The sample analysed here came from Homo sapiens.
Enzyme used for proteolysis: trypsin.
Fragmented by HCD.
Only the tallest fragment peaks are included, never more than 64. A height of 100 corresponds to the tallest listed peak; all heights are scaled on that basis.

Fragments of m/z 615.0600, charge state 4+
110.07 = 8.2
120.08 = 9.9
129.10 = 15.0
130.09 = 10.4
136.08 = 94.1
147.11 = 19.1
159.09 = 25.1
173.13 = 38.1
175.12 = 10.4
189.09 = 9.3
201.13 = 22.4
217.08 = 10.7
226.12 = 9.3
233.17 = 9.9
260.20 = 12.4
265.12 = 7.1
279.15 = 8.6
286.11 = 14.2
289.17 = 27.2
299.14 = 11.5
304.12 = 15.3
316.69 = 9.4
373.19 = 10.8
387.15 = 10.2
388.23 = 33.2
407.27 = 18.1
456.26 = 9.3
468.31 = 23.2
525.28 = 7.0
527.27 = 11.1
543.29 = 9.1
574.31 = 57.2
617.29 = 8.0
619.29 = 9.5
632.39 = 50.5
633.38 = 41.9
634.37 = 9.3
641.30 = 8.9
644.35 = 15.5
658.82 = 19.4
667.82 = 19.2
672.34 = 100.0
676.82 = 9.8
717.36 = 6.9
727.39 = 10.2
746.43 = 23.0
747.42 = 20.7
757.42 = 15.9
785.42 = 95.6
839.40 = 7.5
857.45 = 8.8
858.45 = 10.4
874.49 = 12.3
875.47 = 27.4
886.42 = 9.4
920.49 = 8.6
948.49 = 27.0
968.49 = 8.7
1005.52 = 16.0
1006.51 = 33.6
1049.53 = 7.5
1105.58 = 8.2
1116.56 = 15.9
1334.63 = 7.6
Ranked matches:
#1 IRGESELYTSDTVMQN(+0.98)PQFIK (fair, 75%)
#2 IRGESELYTSDTVMQ(+0.98)NPQFIK (speculative, 20%)
Protein: Semaphorin-7A (SEMA7A, O75326)
Protein positions: 206-226
Organism: Homo sapiens
Ion assignments for the first candidate: {"120.08": "immonium F", "129.10": "y1-H2O", "130.09": "y1-NH3", "136.08": "immonium Y", "147.11": "y1", "173.13": "internal TV-CO", "189.09": "internal TS", "201.13": "internal TV", "217.08": "internal ES", "226.12": "internal PQ", "260.20": "y2", "265.12": "internal YT", "286.11": "internal TSD-H2O", "304.12": "internal TSD", "316.69": "y5++", "373.19": "internal PQF", "407.27": "y3", "456.26": "b4", "525.28": "b9++", "543.29": "b5", "617.29": "b11-H2O++", "632.39": "y5", "644.35": "a6", "667.82": "b12-H2O++", "672.34": "b6", "676.82": "b12++", "717.36": "b13-H2O++", "747.42": "y6", "785.42": "b7", "858.45": "y7-NH3", "875.47": "y7", "920.49": "a8", "948.49": "b8", "1006.51": "y8", "1049.53": "b9", "1105.58": "y9", "1334.63": "b12-H2O"}